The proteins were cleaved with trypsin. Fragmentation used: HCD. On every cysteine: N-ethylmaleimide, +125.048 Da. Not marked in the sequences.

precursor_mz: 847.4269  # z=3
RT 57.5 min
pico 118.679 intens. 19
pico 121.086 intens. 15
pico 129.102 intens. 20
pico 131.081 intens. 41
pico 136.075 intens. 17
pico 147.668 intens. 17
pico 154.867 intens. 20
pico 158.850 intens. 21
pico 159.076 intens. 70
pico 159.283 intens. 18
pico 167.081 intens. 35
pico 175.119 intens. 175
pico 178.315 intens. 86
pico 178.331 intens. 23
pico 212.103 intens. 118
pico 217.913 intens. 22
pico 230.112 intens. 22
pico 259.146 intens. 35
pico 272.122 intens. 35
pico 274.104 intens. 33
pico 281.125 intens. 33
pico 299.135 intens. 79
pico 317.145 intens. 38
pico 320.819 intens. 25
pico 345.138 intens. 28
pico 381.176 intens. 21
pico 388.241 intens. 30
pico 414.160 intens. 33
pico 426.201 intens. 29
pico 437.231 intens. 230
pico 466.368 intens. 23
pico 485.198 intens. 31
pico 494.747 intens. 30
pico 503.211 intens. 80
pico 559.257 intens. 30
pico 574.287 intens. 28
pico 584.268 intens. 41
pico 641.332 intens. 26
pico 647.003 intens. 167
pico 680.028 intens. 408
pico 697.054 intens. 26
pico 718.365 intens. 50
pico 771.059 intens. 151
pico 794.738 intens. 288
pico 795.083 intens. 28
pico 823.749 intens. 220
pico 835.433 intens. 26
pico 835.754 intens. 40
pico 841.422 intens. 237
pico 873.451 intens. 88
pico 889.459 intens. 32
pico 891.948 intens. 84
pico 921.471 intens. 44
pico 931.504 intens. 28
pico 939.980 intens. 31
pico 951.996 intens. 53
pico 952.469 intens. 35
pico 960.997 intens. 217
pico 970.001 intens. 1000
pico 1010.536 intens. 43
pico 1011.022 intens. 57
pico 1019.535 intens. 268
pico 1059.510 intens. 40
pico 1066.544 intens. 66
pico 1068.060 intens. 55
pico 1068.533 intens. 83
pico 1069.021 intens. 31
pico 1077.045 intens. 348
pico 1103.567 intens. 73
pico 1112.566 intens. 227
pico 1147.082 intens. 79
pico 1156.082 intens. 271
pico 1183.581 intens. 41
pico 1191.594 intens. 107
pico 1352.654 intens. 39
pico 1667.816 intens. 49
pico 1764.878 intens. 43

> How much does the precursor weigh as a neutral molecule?
Result 2539.259 Da; calc: (m/z − 1.00728) × 3.

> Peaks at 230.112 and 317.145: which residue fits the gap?
The observed gap, 87.033, agrees with the residue mass of serine (S), 87.032.

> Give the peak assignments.
175.119  y1
388.241  y3
259.146  y4²⁺
873.451  y7
437.231  y7²⁺
494.747  y8²⁺
559.257  y9²⁺
921.471  y15²⁺
970.001  y16²⁺
1019.535  y17²⁺
1077.045  y18²⁺
1112.566  y19²⁺
1156.082  y20²⁺
771.059  y20³⁺
1191.594  y21²⁺
794.738  y21³⁺
823.749  y22³⁺
159.076  b2
230.112  b3
317.145  b4
503.211  b6
1667.816  b16
1183.581  b22²⁺
960.997  y16-H2O²⁺
1010.536  y17-H2O²⁺
1011.022  y17-NH3²⁺
1068.533  y18-NH3²⁺
1103.567  y19-H2O²⁺
1147.082  y20-H2O²⁺
212.103  b3-H2O
299.135  b4-H2O
485.198  b6-H2O
584.268  b7-H2O
131.081  a2
841.422  p-H2O³⁺
274.104  int SAD
345.138  int ASAD

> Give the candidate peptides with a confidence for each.
  ASASADVPQVVIREEDNLEEGRR (99%)